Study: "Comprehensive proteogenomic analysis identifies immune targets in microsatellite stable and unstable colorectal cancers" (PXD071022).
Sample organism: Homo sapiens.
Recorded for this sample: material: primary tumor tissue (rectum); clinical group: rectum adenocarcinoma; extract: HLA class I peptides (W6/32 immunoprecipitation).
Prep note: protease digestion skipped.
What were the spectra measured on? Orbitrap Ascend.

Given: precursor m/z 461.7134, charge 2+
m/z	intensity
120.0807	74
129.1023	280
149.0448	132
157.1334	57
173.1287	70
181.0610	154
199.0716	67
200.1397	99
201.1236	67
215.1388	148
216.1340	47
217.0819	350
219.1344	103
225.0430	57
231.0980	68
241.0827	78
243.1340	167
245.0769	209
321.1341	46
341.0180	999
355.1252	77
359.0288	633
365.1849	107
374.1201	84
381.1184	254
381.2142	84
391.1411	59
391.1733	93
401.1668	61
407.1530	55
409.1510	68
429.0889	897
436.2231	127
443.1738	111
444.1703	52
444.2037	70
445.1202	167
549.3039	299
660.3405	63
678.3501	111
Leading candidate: DEELAKSM
How sure: confident, 99%
Modified residues: none; Formula: C37H63N9O16S; Monoisotopic mass: 921.4113 Da; Explained intensity: 20%; Cleavages seen: 4 of 7; Protein match: OTU domain-containing protein 1 (OTUD1, Q5VV17); Residues the ladder does not order: D1-E2, K6-M8
Assignments: 217.0819 a2; 549.3039 y5; 245.0769 b2; 436.2231 y4; 678.3501 y6; 365.1849 y3; 374.1201 b3; 660.3405 y6-H2O